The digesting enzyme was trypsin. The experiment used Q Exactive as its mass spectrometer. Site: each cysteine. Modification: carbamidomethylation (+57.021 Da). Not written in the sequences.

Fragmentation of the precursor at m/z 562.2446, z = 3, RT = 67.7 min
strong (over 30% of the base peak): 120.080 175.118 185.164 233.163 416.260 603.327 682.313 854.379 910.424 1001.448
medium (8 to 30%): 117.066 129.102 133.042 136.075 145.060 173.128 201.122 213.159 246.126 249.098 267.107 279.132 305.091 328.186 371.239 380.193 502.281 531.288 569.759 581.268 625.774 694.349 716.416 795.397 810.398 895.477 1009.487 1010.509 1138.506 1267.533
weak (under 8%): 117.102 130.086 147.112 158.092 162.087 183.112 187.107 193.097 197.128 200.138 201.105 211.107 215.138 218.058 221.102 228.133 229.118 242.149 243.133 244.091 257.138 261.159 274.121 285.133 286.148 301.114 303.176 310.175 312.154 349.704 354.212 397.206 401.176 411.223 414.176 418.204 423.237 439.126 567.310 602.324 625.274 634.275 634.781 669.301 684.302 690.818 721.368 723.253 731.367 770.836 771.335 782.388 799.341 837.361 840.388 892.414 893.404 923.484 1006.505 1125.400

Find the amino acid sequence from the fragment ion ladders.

The precursor ion (m/z 562.2446, charge 3+) has a neutral mass of 1683.712 Da.

The y series is read from the C-terminus and starts from water plus a proton (19.018):
y1 175.118: +156.100 = R
y2 303.176: +128.058 = Q
y3 416.260: +113.084 = L/I
y4 531.288: +115.028 = D
y5 694.349: +163.061 = Y
y6 854.379: +160.030 = C(+57.02)
y7 1001.448: +147.069 = F
y8 1138.506: +137.058 = H
MH+ - last y ion: 546.21 = a gap, left open

Take a proton (1.007) as the start and read the b series from the N-terminus:
b2 145.060: +144.053 = possibly G + S
b3 305.091: +160.031 = C(+57.02)

Given the precursor mass, the b ion at 305.091 and the y ion at 1138.506 break bonds that are 242.13 apart: possibly E + L/I, or K + N

Result: [144.053]C[242.13]HFCYDLQR, incomplete where a mass is shown. L is written for L/I.

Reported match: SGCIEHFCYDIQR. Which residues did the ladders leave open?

Gap 144.053 -> SG (144.053)
Gap 242.13 -> IE (242.127)
Total: 1683.713 Da calculated, 1683.712 Da from the precursor.

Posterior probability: 0.99
What each peak is:
y7 1001.448
y6 854.379
imm F 120.080
y1 175.118
y10-NH3 2+ 682.313
y3 416.260
y8 2+ 569.759
y5 694.349
imm Y 136.075
imm C(cam) 133.042
y4 531.288
y8 1138.506
b2 145.060
b3 305.091
int. IEH 380.193
a2 117.066
y9-H2O 2+ iso1 625.774
y2 303.176
y9-H2O 2+ 625.274
y12 2+ 799.341
y10 2+ 690.818
y2-NH3 286.148
int. EHF 414.176
y11 2+ 770.836
y9 2+ iso1 634.781
y6-NH3 837.361
int. CYD 439.126
y4-H2O 2+ 257.138
y1-NH3 158.092
y9 2+ 634.275